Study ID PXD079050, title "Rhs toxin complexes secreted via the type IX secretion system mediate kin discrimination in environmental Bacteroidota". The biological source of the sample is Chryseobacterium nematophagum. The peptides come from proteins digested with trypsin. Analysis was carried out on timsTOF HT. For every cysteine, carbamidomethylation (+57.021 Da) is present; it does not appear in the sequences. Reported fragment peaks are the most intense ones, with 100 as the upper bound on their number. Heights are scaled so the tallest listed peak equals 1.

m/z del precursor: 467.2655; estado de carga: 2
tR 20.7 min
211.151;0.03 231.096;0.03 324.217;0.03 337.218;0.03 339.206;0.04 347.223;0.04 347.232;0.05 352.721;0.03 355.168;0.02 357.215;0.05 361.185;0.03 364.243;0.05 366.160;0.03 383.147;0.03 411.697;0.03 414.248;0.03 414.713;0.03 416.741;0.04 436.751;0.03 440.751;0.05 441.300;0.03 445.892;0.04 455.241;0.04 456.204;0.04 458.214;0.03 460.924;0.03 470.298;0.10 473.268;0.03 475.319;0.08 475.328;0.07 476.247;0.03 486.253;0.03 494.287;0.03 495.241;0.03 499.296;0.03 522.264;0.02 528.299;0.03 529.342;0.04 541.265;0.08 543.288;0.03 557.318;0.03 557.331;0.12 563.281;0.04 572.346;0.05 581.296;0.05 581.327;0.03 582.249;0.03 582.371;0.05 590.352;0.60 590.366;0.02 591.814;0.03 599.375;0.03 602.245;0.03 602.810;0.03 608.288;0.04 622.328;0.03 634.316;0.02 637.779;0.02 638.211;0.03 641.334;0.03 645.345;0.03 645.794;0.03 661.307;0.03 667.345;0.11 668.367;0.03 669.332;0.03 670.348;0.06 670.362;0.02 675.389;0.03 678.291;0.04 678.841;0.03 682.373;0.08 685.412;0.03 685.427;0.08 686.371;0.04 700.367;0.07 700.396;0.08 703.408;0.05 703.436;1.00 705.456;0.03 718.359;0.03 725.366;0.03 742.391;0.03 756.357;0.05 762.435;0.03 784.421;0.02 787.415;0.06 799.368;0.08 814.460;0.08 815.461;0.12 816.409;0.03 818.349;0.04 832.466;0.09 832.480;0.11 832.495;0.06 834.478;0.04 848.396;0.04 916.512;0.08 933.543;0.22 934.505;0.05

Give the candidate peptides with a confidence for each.
TEIDKLSK [99%]

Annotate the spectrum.
b2+ = 231.096; y3+ = 347.232; int(IDK) = 357.215; y7++ = 416.741; int(IDKL) = 470.298; y4+ = 475.328; int(EIDK) = 486.253; y5-H2O+ = 572.346; y5+ = 590.352; b6-H2O+ = 682.373; y6-H2O+ = 685.427; b6+ = 700.396; y6+ = 703.436; b7+ = 787.415; y7-H2O+ = 814.460; y7-NH3+ = 815.461; y7+ = 832.480

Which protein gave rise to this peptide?
TlpA family protein disulfide reductase (D1632_04710, A0A3M7LEG8), residues 150 to 157; number of other genes with the same peptide: 1.